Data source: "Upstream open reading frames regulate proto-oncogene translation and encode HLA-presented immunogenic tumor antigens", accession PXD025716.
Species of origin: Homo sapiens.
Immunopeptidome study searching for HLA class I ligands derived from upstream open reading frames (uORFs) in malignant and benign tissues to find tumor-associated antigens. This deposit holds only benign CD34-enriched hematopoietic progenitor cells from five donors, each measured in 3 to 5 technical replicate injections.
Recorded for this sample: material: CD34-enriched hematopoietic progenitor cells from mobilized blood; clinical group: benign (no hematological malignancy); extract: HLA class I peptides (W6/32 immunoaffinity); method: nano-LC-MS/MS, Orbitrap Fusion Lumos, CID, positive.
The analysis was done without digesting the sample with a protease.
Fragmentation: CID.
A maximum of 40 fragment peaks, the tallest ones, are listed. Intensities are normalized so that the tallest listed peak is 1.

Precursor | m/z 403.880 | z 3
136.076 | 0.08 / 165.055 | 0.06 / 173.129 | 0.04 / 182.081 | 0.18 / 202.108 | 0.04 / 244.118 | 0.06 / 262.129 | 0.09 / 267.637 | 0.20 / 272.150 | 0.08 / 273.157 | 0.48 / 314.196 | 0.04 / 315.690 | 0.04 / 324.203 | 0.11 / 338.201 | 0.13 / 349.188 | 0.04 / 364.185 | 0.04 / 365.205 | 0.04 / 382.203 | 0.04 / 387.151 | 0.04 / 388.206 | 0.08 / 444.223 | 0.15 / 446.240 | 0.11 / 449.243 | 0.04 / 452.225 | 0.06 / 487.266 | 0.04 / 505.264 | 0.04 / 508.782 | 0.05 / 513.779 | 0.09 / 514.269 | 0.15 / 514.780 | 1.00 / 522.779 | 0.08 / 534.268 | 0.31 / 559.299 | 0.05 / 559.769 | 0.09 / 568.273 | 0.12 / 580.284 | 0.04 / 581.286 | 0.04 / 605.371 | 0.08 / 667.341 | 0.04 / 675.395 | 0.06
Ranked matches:
1. KYGPPVRTEY (0.99)
Modified residues: none
Monoisotopic mass: 1208.6190 Da
Cleavages seen: 5 of 9
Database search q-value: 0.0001
Taxon: Homo sapiens
Measured neutral mass: 1208.618 Da
Residues whose order the peaks leave open: K1-G3, R7-E9
Matched peaks: 136.076 immonium Y, 182.081 y1, 272.150 b5^2, 349.188 b3, 446.240 b4, 514.780 b9^2, 568.273 y4, 667.341 y5